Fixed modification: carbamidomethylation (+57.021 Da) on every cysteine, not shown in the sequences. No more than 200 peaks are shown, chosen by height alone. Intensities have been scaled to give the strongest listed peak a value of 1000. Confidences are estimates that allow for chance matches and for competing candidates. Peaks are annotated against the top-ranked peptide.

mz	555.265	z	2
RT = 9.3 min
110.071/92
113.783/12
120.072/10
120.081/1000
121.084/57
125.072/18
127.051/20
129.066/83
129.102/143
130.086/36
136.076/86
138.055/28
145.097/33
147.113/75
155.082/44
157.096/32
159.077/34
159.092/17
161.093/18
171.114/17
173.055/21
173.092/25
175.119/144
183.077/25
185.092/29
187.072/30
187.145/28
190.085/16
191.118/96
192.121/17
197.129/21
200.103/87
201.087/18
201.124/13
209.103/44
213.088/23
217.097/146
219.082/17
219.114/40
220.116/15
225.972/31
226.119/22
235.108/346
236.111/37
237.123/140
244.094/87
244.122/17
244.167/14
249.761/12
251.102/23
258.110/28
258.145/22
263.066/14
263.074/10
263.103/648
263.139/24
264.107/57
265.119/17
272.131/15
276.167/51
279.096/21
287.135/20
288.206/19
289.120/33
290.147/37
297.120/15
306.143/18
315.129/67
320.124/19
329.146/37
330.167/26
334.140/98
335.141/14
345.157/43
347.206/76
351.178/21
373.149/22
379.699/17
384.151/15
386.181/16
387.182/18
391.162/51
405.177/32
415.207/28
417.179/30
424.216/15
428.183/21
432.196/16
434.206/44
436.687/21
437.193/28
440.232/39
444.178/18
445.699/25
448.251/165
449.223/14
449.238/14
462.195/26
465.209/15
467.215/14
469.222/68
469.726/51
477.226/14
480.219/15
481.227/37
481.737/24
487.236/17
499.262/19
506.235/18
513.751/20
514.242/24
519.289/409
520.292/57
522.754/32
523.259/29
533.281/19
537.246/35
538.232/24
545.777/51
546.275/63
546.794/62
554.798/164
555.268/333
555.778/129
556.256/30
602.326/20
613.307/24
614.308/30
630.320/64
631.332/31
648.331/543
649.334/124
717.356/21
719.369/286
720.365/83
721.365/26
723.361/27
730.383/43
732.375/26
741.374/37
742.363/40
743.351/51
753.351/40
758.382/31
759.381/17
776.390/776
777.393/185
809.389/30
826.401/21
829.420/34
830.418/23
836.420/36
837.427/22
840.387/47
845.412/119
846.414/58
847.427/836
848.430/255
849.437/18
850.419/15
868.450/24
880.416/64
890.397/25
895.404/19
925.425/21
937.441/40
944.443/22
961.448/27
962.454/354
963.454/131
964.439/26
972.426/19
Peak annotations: 120.081 immonium F, 121.084 immonium F 13C, 129.066 int AG, 145.097 int AT-28, 155.082 int AT-18, 159.077 int DA-28, 173.092 int AT, 175.119 y1, 183.077 int AE-18, 187.072 int DA, 200.103 int AGA, 201.087 int AE, 235.108 a2, 236.111 a2 13C, 244.094 int DAG, 258.110 int GAE, 263.103 b2, 264.107 b2 13C, 276.167 y2, 306.143 a3, 315.129 int DAGA, 329.146 int AGAE, 334.140 b3, 335.141 b3 13C, 347.206 y3, 373.149 b4-18, 391.162 b4, 424.216 y9^2, 434.206 a5, 448.251 y4, 462.195 b5, 519.289 y5, 520.292 y5 13C, 555.268 precursor^2, 630.320 y6-18, 648.331 y6, 649.334 y6 13C, 719.369 y7, 758.382 y8-18, 759.381 y8-18 13C, 776.390 y8, 777.393 y8 13C, 829.420 y9-18, 830.418 y9-18 13C, 847.427 y9, 848.430 y9 13C, 849.437 y9 13C2, 944.443 y10-18, 962.454 y10, 963.454 y10 13C
Candidate sequences: {"FDAGAEATATR": 0.99}
Mods: none; Molecular formula: C46H72N14O18; Calculated mass: 1108.5149 Da; Explained intensity: 66%; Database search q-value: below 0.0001; Measured neutral mass: 1108.515 Da; Residues the ladder does not order: none

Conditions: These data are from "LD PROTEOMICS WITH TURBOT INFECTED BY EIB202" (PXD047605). Sample origin: Scophthalmus maximus. The proteins underwent trypsin digestion. Tandem mass spectra were obtained on Q Exactive HF by means of HCD fragmentation.